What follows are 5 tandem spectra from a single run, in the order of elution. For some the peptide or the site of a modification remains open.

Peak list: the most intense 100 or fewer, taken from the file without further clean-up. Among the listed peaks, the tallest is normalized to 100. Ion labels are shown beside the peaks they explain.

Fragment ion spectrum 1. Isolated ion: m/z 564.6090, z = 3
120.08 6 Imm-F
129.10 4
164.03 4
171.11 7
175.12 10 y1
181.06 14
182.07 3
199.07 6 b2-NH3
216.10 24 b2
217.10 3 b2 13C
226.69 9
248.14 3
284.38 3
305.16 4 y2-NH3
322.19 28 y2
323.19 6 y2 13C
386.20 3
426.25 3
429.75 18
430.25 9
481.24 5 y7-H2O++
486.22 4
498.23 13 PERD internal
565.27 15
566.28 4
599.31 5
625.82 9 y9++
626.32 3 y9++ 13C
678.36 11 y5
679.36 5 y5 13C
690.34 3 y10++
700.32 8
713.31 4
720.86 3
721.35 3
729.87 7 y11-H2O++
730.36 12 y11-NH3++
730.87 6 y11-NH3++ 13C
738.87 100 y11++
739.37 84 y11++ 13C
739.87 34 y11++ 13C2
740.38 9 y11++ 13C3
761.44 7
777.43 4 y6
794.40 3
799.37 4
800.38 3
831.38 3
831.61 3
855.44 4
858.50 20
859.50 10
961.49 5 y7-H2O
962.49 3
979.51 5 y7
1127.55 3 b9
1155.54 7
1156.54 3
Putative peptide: SQPERDW(ox)VLNEFR
Certainty: 0.90
Runners-up: none close
Formula: C74H110N22O24 | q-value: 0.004 | Residues whose order the peaks leave open: S1-Q2, R5-D6, N10-E11

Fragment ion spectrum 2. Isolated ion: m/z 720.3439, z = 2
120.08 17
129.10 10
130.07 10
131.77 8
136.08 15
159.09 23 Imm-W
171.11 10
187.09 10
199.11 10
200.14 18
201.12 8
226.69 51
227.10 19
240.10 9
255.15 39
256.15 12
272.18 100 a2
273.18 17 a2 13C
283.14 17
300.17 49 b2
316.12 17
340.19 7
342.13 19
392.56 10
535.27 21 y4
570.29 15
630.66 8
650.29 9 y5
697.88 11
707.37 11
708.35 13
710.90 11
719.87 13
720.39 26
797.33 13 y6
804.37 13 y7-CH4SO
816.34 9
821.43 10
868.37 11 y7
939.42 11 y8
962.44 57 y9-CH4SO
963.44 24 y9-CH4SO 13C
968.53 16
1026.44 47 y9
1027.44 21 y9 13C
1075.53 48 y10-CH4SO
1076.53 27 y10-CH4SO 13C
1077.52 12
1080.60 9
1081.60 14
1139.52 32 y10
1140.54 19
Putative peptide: WLISAAM(ox)DC(cam)SIR at M+1
Certainty: 0.99
Runners-up: none close
Formula: C61H99N17O19S2 | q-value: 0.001 | Residues whose order the peaks leave open: W1-L2, C9-R12

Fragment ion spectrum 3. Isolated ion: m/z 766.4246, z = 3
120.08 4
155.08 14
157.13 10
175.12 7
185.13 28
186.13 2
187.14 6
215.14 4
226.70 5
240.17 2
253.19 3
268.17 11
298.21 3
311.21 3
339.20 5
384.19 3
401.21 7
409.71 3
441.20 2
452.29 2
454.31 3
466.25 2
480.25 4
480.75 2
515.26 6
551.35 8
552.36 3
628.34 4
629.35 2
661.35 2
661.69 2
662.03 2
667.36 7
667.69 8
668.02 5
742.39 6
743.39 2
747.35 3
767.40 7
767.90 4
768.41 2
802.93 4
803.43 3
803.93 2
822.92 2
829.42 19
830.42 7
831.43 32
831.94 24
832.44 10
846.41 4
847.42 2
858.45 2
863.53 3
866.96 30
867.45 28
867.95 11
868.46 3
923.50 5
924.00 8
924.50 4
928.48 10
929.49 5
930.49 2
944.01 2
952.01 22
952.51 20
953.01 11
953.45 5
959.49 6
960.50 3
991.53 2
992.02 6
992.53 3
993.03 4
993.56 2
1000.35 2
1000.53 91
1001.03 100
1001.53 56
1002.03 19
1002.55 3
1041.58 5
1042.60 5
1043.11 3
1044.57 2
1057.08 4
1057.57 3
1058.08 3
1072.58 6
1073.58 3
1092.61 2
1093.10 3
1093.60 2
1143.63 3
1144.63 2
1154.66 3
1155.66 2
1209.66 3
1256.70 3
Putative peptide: unassigned

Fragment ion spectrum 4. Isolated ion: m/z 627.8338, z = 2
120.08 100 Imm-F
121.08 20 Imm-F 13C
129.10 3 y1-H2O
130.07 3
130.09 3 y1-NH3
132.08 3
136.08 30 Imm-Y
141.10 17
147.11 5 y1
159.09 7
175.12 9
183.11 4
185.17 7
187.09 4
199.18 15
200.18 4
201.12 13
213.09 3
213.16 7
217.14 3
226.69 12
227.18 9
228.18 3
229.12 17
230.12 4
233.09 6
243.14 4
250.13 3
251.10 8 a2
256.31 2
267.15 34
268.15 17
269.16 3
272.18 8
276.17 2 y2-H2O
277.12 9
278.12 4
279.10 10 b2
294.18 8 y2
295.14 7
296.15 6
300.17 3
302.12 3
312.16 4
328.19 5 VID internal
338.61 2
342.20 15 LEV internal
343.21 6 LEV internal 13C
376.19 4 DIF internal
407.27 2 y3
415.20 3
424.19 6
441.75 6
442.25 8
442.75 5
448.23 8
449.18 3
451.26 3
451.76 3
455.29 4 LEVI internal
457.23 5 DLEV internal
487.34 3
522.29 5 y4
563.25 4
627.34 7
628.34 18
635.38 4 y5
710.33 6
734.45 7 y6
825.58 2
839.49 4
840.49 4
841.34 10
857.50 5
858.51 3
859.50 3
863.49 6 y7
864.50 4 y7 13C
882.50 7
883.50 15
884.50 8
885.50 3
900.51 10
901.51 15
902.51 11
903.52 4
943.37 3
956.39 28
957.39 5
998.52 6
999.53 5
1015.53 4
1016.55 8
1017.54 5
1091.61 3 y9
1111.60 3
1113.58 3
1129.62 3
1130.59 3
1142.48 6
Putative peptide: YDLEVIDIFK
Certainty: 0.99
Runners-up: none close
Formula: C60H91N11O18 | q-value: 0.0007 | Residues whose order the peaks leave open: none

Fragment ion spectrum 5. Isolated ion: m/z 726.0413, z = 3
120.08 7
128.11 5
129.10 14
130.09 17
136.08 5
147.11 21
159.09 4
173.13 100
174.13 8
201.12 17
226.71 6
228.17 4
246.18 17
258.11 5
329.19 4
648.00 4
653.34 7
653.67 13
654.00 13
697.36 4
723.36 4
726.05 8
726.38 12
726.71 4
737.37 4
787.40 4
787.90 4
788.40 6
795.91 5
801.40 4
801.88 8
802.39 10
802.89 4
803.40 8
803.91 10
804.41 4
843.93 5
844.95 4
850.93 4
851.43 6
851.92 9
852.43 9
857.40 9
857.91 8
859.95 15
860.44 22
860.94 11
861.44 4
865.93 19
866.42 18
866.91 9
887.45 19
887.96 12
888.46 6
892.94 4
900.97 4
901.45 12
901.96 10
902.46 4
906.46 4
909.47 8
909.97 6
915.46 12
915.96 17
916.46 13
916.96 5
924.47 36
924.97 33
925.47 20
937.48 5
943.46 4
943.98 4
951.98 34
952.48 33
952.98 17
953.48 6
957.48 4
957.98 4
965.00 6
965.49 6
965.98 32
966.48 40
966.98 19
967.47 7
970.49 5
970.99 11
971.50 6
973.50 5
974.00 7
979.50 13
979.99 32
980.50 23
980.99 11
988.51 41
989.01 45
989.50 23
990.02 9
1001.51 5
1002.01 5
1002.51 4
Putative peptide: unidentified

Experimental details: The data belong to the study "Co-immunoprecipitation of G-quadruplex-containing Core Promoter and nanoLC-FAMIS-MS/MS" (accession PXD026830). Sample from Homo sapiens. The sample: strain: HEK293T; material: nuclear extract; extract: pull-down with biotinylated G4-containing core promoter DNA; treatment: TMPyP4; dose: 20 µM. enzyme=trypsin. Data were collected with HCD fragmentation on Orbitrap Exploris 480.